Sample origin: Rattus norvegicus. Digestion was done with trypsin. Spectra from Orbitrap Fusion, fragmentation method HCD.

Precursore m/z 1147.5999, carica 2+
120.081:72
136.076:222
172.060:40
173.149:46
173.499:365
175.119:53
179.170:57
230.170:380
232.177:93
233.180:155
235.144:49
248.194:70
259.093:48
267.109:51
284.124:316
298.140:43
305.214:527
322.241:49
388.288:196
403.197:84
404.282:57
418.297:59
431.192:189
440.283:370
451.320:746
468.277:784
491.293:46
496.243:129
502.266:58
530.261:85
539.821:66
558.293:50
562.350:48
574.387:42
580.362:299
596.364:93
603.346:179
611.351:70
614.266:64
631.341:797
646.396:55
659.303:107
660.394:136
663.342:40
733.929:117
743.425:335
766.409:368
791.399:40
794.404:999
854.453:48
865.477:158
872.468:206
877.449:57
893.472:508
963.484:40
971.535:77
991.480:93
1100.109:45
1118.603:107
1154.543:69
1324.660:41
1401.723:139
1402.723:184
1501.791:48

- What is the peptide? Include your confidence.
  (+304.21)-YYYVPADFVEYEK(+304.21)
Assignment confidence: confident, 99%
Also possible: n/a

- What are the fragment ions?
  immonium F at 120.081 | immonium Y at 136.076 | int PAD at 284.124 | whole tag at 305.214 | int PADF at 431.192 | a1 at 440.283 | y1 at 451.320 | b1 at 468.277 | int PADFV at 530.261 | y2-H2O at 562.350 | y2 at 580.362 | a2 at 603.346 | b2 at 631.341 | int PADFVE at 659.303 | y3 at 743.425 | a3 at 766.409 | b3 at 794.404 | y4-H2O at 854.453 | a4 at 865.477 | y4 at 872.468 | b4 at 893.472 | y5 at 971.535 | y6 at 1118.603 | y9 at 1401.723 | y9 isotope at 1402.723

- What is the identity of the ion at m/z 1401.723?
  Peak m/z 1401.723 -> y9: the last 9 residues (PADFVEYEK), charge 1+.

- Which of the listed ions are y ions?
  y1, y2, y3, y4, y5, y6 and y9.